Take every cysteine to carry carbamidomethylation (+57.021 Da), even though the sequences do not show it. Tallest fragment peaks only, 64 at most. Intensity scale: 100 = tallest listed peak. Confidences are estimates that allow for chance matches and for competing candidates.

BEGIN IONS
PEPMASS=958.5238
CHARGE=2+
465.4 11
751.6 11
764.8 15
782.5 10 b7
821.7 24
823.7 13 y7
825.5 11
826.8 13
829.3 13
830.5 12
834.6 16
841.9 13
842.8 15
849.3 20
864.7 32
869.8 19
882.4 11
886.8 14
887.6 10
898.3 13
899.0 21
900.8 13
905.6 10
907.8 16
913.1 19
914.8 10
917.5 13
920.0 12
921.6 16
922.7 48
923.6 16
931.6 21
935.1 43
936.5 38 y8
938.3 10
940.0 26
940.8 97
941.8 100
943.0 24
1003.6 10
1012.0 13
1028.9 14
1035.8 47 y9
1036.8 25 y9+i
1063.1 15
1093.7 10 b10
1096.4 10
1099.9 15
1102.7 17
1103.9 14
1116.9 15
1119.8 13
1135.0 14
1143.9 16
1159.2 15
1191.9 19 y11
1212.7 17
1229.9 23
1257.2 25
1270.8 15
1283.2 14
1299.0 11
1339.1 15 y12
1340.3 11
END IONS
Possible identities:
#1 IDVYSFGVVLYEIISAK	0.90
Mods: none
Chemical formula: C92H142N18O26
Calculated mass: 1915.0343 Da
Error: -0.6 ppm
Explained intensity: 14%
Cleavages seen: 6 of 16
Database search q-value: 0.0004
Measured neutral mass: 1915.033 Da
Order not shown by the fragments: I1-S5, Y11-K17

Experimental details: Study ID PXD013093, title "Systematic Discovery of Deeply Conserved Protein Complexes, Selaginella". The sample analysed here came from Selaginella moellendorffii. The sample: run type: fraction series; material: green tissue; extract: native protein extract, size exclusion chromatography; fraction: SEC fraction 30. Protein digestion was performed with trypsin. The mass spectrometer was Orbitrap Fusion Lumos. Fragment tolerance: 0.5 m/z.